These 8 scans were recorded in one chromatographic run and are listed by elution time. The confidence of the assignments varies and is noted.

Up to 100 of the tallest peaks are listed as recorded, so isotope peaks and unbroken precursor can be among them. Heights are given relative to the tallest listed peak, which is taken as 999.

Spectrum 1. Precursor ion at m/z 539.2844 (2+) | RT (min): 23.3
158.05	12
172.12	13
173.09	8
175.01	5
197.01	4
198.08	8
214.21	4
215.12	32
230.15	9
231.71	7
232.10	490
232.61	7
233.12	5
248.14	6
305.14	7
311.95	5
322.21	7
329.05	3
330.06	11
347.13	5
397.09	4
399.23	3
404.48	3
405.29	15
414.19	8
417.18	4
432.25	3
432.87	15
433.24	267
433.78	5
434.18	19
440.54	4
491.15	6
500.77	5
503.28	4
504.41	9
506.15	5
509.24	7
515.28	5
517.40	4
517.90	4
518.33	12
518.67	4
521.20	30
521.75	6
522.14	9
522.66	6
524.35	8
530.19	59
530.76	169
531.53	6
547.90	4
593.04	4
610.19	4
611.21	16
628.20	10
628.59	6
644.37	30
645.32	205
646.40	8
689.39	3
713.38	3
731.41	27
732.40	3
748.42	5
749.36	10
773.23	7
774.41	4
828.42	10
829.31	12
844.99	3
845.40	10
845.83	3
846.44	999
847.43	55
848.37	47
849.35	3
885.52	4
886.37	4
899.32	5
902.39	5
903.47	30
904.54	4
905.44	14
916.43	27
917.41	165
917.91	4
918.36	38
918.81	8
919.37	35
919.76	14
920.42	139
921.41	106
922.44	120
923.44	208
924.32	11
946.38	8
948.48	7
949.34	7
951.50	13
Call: [TMTpro]-QPNSN[Deamidated]GR
Conf.: 0.99
Lower-ranked matches: none close
Cleavages seen: 5 of 6
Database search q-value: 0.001
Neutral mass: 1076.554 Da
Labelled peaks:
m/z 215.12: y2-NH3
m/z 232.10: y2
m/z 433.24: b1
m/z 644.37: b3
m/z 645.32: y6
m/z 646.40: y6 isotope
m/z 731.41: b4
m/z 732.40: b4 isotope
m/z 846.44: b5
m/z 847.43: b5 isotope
m/z 903.47: b6
m/z 904.54: b6 isotope

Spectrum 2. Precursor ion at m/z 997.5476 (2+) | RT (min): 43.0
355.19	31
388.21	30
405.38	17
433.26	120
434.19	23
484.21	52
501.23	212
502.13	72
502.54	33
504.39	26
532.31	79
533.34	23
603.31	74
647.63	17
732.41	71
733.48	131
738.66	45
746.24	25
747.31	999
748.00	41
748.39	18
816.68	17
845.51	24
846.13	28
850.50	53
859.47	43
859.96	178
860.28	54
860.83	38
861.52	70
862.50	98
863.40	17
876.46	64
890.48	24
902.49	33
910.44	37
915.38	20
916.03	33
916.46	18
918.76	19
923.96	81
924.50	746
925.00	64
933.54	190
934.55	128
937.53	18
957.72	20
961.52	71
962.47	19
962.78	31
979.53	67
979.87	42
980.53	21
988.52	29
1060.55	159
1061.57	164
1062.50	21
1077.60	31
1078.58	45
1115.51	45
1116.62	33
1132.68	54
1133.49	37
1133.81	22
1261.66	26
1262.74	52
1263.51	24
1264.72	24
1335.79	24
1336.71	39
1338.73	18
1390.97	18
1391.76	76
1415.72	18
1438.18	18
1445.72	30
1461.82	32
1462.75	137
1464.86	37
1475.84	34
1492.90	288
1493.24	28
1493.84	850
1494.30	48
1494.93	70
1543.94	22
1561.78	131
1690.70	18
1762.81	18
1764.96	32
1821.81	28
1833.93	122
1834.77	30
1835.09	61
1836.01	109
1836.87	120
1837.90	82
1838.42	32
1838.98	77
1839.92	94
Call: [TMTpro]-QVAEEQAK[TMTpro]PQEQ with an M+1 precursor
Conf.: 0.50
Lower-ranked matches: [TMTpro]-QVAEEQAK[TMTpro]PQ[Deamidated]EQ (0.20); [TMTpro]-QVAEEQAK[TMTpro]PQEQ[Deamidated] (0.15); [TMTpro]-QVAEEQ[Deamidated]AK[TMTpro]PQEQ (0.15)
The extra dalton could be deamidation or an isotope peak.
Neutral mass: 1993.081 Da (M+1 peak)
Labelled peaks for the first candidate:
m/z 433.26: b1
m/z 434.19: b1 isotope
m/z 484.21: y4-NH3
m/z 501.23: y4
m/z 502.13: y4 isotope
m/z 504.39: a2
m/z 532.31: b2
m/z 533.34: b2 isotope
m/z 603.31: b3
m/z 732.41: b4
m/z 747.31: b8++
m/z 859.96: b10++
m/z 861.52: b5
m/z 924.50: b11++
m/z 933.54: y5
m/z 934.55: y5 isotope
m/z 961.52: a6
m/z 1060.55: b7
m/z 1115.51: y7-NH3
m/z 1116.62: y7-NH3 isotope
m/z 1132.68: y7
m/z 1133.49: y7 isotope
m/z 1261.66: y8
m/z 1461.82: y10
m/z 1464.86: a8
m/z 1475.84: b8-NH3
m/z 1492.90: b8

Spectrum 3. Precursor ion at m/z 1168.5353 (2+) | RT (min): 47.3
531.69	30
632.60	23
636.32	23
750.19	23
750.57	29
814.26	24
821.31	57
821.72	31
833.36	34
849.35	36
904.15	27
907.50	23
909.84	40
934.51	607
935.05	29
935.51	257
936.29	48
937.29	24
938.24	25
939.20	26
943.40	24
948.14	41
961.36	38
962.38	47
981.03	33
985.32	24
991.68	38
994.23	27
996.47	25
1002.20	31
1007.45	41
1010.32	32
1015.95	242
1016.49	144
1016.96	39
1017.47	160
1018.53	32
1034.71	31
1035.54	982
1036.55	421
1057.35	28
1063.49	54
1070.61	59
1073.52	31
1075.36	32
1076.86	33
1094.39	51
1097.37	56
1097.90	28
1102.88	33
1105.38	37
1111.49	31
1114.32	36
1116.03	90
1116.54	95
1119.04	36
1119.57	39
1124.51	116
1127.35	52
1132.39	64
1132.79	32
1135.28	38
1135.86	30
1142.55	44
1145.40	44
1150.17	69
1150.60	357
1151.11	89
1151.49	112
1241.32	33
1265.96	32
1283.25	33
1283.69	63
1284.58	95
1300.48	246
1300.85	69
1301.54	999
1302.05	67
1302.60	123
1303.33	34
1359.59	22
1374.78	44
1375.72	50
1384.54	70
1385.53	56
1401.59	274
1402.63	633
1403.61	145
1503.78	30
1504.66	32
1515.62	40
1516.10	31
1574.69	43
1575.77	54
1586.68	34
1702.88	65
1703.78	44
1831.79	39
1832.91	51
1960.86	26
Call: [TMTpro]-GESGDALTPN[Deamidated]QEAQEQANGD
Conf.: 0.30
Lower-ranked matches: [TMTpro]-GESGDALTPNQ[Deamidated]EAQEQANGD (0.25); [TMTpro]-GESGDALTPNQEAQ[Deamidated]EQANGD (0.20); [TMTpro]-GESGDALTPNQEAQEQ[Deamidated]ANGD (0.05)
Neutral mass: 2335.056 Da
Labelled peaks for the first candidate:
m/z 750.57: b5
m/z 814.26: y8-H2O
m/z 821.31: b6
m/z 934.51: b7
m/z 943.40: y9-H2O
m/z 961.36: y9
m/z 1017.47: b8-H2O
m/z 1018.53: b8-H2O isotope
m/z 1035.54: b8
m/z 1036.55: b8 isotope
m/z 1132.79: b9
m/z 1284.58: y12-NH3
m/z 1301.54: y12
m/z 1375.72: b11
m/z 1384.54: y13-H2O
m/z 1402.63: y13
m/z 1403.61: y13 isotope
m/z 1504.66: b12
m/z 1515.62: y14
m/z 1575.77: b13
m/z 1586.68: y15
m/z 1832.91: b15
m/z 1960.86: b16

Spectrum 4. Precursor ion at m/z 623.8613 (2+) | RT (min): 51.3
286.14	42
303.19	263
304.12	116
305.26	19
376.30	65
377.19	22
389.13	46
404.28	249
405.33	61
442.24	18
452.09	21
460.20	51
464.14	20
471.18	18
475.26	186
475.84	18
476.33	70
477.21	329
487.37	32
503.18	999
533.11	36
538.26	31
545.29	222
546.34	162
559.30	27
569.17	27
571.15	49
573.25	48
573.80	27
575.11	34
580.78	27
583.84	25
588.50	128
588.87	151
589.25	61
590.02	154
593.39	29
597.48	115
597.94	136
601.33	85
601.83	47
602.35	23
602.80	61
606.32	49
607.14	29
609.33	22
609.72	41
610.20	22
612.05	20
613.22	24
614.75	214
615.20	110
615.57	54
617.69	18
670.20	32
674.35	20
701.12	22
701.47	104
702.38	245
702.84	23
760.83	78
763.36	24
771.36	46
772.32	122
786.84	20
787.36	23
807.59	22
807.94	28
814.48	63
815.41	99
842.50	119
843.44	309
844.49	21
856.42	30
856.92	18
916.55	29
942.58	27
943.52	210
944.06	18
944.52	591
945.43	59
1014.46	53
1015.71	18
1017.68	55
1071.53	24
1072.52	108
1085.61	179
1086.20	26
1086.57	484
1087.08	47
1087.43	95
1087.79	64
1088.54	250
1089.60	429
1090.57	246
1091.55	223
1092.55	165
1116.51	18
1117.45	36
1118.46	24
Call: [TMTpro]-VAPELEQR with an M+1 precursor
Conf.: 0.90
Lower-ranked matches: none close
Cleavages seen: 7 of 7
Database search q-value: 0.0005
Neutral mass: 1245.708 Da (M+1 peak)
Labelled peaks:
m/z 286.14: y2-NH3
m/z 303.19: y2
m/z 376.30: a1
m/z 404.28: b1
m/z 405.33: b1 isotope
m/z 475.26: b2
m/z 545.29: y4
m/z 674.35: y5
m/z 701.47: b4
m/z 771.36: y6
m/z 814.48: b5
m/z 842.50: y7
m/z 943.52: b6
m/z 1071.53: b7

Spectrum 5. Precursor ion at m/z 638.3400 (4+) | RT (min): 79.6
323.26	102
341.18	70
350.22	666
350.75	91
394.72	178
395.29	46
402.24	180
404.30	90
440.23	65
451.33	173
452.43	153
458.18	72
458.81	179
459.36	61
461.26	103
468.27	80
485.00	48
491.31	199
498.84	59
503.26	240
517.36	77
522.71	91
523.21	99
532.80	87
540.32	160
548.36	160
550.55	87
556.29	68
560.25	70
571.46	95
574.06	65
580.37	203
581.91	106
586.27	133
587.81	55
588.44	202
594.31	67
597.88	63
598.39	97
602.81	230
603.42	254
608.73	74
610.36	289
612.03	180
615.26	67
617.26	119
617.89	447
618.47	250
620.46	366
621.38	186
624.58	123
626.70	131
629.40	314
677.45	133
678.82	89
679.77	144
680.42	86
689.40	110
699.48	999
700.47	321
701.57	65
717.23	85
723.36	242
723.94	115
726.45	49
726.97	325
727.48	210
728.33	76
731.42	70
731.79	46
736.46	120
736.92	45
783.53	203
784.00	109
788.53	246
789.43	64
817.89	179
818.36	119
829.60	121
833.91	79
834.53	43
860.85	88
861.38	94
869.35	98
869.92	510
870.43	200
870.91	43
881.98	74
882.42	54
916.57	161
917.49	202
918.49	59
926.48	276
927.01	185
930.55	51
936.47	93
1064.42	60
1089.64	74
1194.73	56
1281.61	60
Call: [TMTpro]-VIN[Deamidated]GVQYDSPTSDGLPVTGIGR
Conf.: 0.95
Lower-ranked matches: none close
Cleavages seen: 13 of 21
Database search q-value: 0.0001
Neutral mass: 2549.331 Da
Labelled peaks:
m/z 350.22: y7++
m/z 402.24: y4
m/z 404.30: b1
m/z 503.26: y5
m/z 517.36: b2
m/z 678.82: y14++
m/z 689.40: b4
m/z 699.48: y7
m/z 700.47: y7 isotope
m/z 731.42: b11-H2O++
m/z 736.46: y15++
m/z 784.00: b12++
m/z 788.53: b5
m/z 789.43: b5 isotope
m/z 817.89: y16++
m/z 869.92: b14++
m/z 881.98: y17++
m/z 916.57: b6
m/z 926.48: b15++
m/z 1194.73: b8
m/z 1281.61: b9

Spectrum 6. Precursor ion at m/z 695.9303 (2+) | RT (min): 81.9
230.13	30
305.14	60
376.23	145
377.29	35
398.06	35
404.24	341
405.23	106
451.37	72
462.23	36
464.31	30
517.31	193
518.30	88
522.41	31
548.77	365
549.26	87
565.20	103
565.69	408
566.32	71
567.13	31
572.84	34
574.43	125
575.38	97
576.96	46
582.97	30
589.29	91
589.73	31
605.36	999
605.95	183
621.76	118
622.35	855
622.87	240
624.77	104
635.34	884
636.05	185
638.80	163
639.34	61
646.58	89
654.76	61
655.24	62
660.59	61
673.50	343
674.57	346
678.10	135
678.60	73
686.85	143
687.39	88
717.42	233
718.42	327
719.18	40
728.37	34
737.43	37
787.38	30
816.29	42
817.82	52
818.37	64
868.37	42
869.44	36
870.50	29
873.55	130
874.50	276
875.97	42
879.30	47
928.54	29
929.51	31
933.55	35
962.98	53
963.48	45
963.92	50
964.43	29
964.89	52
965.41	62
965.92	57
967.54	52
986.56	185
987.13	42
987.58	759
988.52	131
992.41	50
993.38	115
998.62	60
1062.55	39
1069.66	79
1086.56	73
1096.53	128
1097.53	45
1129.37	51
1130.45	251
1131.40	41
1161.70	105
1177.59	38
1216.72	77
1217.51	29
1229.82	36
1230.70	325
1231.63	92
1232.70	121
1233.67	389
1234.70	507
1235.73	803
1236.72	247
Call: [TMTpro]-VLGVPVGAAFR with an M+1 precursor
Conf.: 0.45
Lower-ranked matches: none close
Neutral mass: 1389.846 Da (M+1 peak)
Labelled peaks:
m/z 305.14: y2-NH3
m/z 376.23: a1 or y3-NH3
m/z 404.24: b1
m/z 405.23: b1 isotope
m/z 464.31: y4
m/z 517.31: b2
m/z 518.30: b2 isotope
m/z 574.43: b3
m/z 673.50: b4
m/z 687.39: p-NH3++
m/z 717.42: y7
m/z 873.55: y9
m/z 986.56: y10

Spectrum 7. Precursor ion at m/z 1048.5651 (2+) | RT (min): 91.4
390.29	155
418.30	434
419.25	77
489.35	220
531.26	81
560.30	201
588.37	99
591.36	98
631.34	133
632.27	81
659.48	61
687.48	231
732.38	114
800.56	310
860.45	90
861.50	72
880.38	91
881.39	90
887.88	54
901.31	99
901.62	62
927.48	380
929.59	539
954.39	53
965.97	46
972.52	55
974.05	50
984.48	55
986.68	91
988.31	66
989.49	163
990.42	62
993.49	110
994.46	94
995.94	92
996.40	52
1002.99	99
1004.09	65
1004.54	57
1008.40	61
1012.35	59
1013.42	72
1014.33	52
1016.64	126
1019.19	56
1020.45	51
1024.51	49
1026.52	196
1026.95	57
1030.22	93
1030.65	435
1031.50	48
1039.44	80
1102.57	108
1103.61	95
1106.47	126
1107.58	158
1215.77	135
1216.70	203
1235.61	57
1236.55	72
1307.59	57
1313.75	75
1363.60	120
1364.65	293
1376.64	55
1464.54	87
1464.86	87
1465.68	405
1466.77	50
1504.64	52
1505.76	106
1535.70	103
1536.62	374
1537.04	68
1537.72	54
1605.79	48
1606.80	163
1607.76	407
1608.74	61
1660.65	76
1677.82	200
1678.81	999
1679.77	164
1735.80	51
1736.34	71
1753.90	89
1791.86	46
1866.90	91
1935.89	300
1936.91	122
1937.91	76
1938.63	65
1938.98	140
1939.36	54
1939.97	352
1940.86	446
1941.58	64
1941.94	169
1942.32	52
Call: [TMTpro]-IAAATGAELLC[Carbamidomethyl]ETFPAR with an M+1 precursor
Conf.: 0.99
Lower-ranked matches: none close
Cleavages seen: 11 of 16
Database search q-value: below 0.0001
Neutral mass: 2095.116 Da (M+1 peak)
Labelled peaks:
m/z 390.29: a1
m/z 418.30: b1
m/z 419.25: b1 isotope
m/z 489.35: b2
m/z 560.30: b3
m/z 591.36: y5
m/z 631.34: b4
m/z 732.38: b5
m/z 860.45: b7
m/z 880.38: y7
m/z 972.52: b8-NH3
m/z 989.49: b8
m/z 990.42: b8 isotope
m/z 993.49: y8
m/z 1102.57: b9
m/z 1103.61: b9 isotope
m/z 1106.47: y9
m/z 1215.77: b10
m/z 1235.61: y10
m/z 1363.60: y12
m/z 1464.86: y13
m/z 1535.70: y14
m/z 1605.79: b13
m/z 1606.80: y15
m/z 1677.82: y16

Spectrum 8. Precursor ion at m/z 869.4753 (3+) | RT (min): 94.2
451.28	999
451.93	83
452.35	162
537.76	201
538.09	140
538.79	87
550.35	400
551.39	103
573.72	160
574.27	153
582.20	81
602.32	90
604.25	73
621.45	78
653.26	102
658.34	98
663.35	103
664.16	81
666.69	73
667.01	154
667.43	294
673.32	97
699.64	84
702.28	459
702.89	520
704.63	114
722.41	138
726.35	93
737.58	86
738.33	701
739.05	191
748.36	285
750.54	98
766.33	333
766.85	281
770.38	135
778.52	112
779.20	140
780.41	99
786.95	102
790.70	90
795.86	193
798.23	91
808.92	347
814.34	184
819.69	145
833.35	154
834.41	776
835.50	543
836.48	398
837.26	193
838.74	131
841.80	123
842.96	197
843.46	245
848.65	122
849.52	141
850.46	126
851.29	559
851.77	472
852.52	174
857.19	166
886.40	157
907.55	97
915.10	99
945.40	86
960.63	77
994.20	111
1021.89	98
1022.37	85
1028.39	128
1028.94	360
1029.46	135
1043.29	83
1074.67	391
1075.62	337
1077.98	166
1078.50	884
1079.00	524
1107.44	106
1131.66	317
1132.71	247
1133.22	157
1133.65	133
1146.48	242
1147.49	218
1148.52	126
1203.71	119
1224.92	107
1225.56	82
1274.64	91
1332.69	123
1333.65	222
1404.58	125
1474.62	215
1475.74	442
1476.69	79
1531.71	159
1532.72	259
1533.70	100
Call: [TMTpro]-AGDLDLADAWAAGPAAGDLVK[TMTpro] with an M+1 precursor
Conf.: 0.99
Lower-ranked matches: none close
Cleavages seen: 11 of 20
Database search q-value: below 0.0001
Neutral mass: 2605.404 Da (M+1 peak)
Labelled peaks:
m/z 451.28: y1
m/z 550.35: y2
m/z 551.39: y2 isotope
m/z 602.32: y10++
m/z 663.35: y3
m/z 667.01: b10++
m/z 702.28: b11++
m/z 738.33: b12++
m/z 748.36: a5
m/z 766.33: b13++ or y13++
m/z 778.52: y4
m/z 835.50: y5
m/z 1028.94: b19++
m/z 1029.46: y18++
m/z 1074.67: y8
m/z 1078.50: b20++
m/z 1131.66: y9
m/z 1132.71: y9 isotope
m/z 1146.48: b9
m/z 1147.49: b9 isotope
m/z 1332.69: b10
m/z 1531.71: b13

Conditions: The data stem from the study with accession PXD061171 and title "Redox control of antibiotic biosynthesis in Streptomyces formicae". Species: Streptomyces formicae. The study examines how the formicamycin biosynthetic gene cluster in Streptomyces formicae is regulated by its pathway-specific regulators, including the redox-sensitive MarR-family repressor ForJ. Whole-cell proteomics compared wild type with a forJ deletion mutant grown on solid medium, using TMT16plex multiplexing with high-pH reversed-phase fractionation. Sample details: material: whole-cell biomass; medium: SFM agar; time: 5 days growth. The proteins had been digested by trypsin. Run on Orbitrap Eclipse, fragmented with CID. Fragment tolerance: 0.5 m/z.